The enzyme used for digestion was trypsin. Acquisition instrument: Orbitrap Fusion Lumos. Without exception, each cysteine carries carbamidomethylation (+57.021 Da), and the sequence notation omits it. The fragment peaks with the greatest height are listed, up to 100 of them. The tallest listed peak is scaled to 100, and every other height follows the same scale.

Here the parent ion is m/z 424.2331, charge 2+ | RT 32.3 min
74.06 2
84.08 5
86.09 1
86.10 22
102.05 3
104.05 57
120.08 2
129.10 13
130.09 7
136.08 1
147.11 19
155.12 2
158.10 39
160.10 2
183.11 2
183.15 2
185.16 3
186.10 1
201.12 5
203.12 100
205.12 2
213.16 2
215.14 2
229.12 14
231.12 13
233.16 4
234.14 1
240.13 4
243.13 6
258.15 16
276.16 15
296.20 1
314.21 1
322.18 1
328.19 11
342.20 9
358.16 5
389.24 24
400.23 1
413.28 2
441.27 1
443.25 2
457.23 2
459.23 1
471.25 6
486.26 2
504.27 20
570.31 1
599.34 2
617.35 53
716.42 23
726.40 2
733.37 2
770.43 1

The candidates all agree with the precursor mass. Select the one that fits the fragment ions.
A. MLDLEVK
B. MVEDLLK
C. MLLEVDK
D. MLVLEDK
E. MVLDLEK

MVLDLEK, listed as E. Looking at matched b and y ions, we get 2 for A, 4 for B, 2 for C, 3 for D and 8 for E.

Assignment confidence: high
Ions assigned: {"immonium K-NH3": 84.08, "immonium L/I": 86.10, "immonium E": 102.05, "immonium M": 104.05, "y1-H2O": 129.10, "y1-NH3": 130.09, "y1": 147.11, "internal-VL-CO": 185.16, "internal-LD-CO": 201.12, "a2": 203.12, "internal-VL": 213.16, "internal-LE-CO": 215.14, "internal-LD": 229.12, "b2": 231.12, "internal-LE": 243.13, "y2-H2O": 258.15, "y2": 276.16, "internal-VLD": 328.19, "internal-LDL": 342.20, "internal-DLE": 358.16, "y3": 389.24, "internal-VLDL": 441.27, "b4": 459.23, "internal-LDLE": 471.25, "y4-H2O": 486.26, "y4": 504.27, "y5-H2O": 599.34, "y5": 617.35, "y6": 716.42}